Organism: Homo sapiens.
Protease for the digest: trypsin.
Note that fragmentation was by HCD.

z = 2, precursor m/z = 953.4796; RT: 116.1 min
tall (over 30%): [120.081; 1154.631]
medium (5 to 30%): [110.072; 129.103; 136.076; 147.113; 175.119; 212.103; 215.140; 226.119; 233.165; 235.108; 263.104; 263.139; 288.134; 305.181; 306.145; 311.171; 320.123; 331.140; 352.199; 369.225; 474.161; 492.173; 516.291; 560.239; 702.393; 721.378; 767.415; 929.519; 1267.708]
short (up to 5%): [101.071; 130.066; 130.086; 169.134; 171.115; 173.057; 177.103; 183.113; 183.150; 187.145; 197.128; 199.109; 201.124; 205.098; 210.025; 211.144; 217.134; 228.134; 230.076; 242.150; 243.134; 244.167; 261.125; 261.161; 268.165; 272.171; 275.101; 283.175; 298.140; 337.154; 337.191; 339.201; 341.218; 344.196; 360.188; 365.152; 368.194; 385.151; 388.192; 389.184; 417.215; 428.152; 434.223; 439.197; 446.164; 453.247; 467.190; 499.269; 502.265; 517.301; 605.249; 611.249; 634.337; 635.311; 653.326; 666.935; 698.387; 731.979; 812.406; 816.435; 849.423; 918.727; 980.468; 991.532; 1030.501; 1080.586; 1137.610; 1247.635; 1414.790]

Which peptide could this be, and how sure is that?
GDGFDFLPQLNSVFPPR
Posterior probability: 0.99

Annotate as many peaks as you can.
y(1) at 175.119 | y(2) at 272.171 | y(3) at 369.225 | y(4) at 516.291 | y(6) at 702.393 | y(7) at 816.435 | y(8) at 929.519 | y(10) at 1154.631 | y(11) at 1267.708 | y(12) at 1414.790 | b(2) at 173.057 | b(3) at 230.076 | b(5) at 492.173 | y(3)-NH3 at 352.199 | y(4)-NH3 at 499.269 | y(10)-NH3 at 1137.610 | b(5)-H2O at 474.161 | internal GF-CO at 177.103 | internal LP-CO at 183.150 | internal GF at 205.098 | internal LP at 211.144 | internal PQ at 226.119 | internal LN at 228.134 | internal FL-CO at 233.165 | internal FD-CO at 235.108 | internal QL at 242.150 | internal FL at 261.161 | internal FD at 263.104 | internal DGF at 320.123 | internal LPQ at 339.201 | internal VFP at 344.196 | internal PQLN at 453.247 | internal GFDF at 467.190 | imm Q at 101.071 | imm F at 120.081

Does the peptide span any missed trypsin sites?
No.

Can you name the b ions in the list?
b2, b3 and b5.

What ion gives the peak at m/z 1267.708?
Ion y(11) is the peak at m/z 1267.708: the last 11 residues (LPQLNSVFPPR), charge 1+.